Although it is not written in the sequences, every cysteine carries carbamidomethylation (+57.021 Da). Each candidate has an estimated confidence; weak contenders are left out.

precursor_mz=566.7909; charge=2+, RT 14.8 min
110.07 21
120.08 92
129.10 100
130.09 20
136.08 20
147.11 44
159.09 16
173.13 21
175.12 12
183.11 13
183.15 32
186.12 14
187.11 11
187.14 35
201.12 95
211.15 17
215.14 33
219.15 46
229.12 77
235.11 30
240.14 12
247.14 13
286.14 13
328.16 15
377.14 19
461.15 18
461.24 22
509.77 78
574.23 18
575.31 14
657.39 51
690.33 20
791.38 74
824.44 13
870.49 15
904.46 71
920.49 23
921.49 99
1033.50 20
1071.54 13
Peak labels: 147.11 -> y1 +K | 575.31 -> y5 | 690.33 -> y6 +D | 791.38 -> y7 +T | 904.46 -> y8 +I | 1033.50 -> y9 +E | 229.12 -> b2 +VE | 129.10 -> y1-H2O | 130.09 -> y1-NH3 | 201.12 -> a2 | 461.15 -> int TDDE
Top candidate: VEITDDEIAK
Assignment confidence: almost certain, 99%
Modifications: none | Theoretical neutral mass: 1131.5659 Da | Cleavages seen: 6 of 9 | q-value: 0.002 | Protein: Adenylosuccinate lyase (ADE13, Q05911) | Position in protein: 64-73 | Termini: one end was not made by the enzyme

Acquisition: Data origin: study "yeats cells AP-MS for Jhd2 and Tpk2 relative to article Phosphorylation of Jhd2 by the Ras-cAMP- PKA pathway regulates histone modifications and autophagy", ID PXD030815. Taxon: Saccharomyces cerevisiae. Experimental condition: material: affinity-purified protein complexes from cell lysate; medium: YPD rich medium; time: grown to OD600 1.0; extract: anti-FLAG or IgG bead affinity purification, on-bead trypsin digest. Proteins were cut into peptides with trypsin. Fragmentation was carried out by HCD, with Q Exactive HF as the instrument.